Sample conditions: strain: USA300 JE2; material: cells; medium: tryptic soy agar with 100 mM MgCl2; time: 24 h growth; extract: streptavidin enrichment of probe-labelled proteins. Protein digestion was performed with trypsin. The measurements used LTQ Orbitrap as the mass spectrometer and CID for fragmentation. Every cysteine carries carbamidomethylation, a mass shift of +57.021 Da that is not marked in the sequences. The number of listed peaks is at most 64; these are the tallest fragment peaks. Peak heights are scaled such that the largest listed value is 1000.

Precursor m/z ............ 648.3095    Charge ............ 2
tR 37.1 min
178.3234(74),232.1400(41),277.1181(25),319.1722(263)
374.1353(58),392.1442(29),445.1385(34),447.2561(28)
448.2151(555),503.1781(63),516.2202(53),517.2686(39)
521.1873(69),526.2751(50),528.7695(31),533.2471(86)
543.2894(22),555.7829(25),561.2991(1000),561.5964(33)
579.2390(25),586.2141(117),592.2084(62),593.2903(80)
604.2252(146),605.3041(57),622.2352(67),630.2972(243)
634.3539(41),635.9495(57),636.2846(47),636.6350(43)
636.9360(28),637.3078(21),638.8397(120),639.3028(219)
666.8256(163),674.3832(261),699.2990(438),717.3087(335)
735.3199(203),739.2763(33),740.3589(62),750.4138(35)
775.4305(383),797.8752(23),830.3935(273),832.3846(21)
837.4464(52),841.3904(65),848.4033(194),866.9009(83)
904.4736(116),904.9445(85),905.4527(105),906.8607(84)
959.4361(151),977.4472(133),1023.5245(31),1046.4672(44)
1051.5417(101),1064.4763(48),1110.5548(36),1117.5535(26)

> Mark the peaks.
561.30 = y5 | 448.22 = y4 | 775.43 = y7 | 717.31 = b6-H2O | 830.39 = b7-H2O | 319.17 = y3 | 674.38 = y6 | 639.30 = precursor-H2O++ | 735.32 = b6 | 848.40 = b7 | 959.44 = b8-H2O | 604.23 = b5-H2O | 977.45 = b8 | 904.47 = y8 | 1051.54 = y9 | 521.19 = b4 | 622.24 = b5 | 503.18 = b4-H2O | 374.14 = b3-H2O | 526.28 = y9++ | 1064.48 = b9 | 1046.47 = b9-H2O | 232.14 = y2 | 517.27 = y9-H2O++ | 392.14 = b3 | 277.12 = FE internal | 543.29 = y5-H2O

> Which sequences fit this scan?
EDFETILESGR (prob. 0.99)

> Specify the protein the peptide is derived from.
Putative NAD(P)H nitroreductase SAV2523 (SAV2523, Q99RB2), residues 30 to 40.

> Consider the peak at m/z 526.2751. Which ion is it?
The peak at m/z 526.2751 is the ion y9++, which here means the last 9 residues (FETILESGR), charge 2+.

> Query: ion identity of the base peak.
The peak at m/z 561.2991 is assigned to y5, which represents the last 5 residues (LESGR), charge 1+.

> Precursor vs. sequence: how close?
m/z (calc) = 648.3093; error = +0.3 ppm.